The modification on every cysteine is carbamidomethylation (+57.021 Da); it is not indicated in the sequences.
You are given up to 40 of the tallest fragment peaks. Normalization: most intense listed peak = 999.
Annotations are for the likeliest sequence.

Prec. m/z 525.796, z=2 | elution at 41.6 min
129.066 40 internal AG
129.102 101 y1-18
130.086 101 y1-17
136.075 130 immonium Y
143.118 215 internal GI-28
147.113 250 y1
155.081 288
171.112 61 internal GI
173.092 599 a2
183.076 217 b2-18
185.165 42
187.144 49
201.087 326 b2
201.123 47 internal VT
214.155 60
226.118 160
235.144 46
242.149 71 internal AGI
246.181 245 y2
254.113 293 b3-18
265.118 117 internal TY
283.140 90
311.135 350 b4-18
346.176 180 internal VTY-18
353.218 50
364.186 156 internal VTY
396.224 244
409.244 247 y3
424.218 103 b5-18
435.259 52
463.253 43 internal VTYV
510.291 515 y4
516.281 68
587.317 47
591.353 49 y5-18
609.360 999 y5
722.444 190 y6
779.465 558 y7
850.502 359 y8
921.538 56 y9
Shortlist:
1. EAAGIVTYVK, almost certain, 99%
Molecular formula: C48H79N11O15; Calculated mass: 1049.5757 Da; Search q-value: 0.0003; Measured neutral mass: 1049.577 Da; Residues the ladder does not order: none

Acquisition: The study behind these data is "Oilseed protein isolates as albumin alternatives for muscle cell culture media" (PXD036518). Conditions of this sample: organism: Brassica napus; material: rapeseed protein isolate; extract: alkaline extraction, acid precipitation, soluble at pH 7.2, ultrafiltration 3 kDa. Peptides were generated by digestion with trypsin. Instrument = Orbitrap Exploris 480; fragmentation = HCD.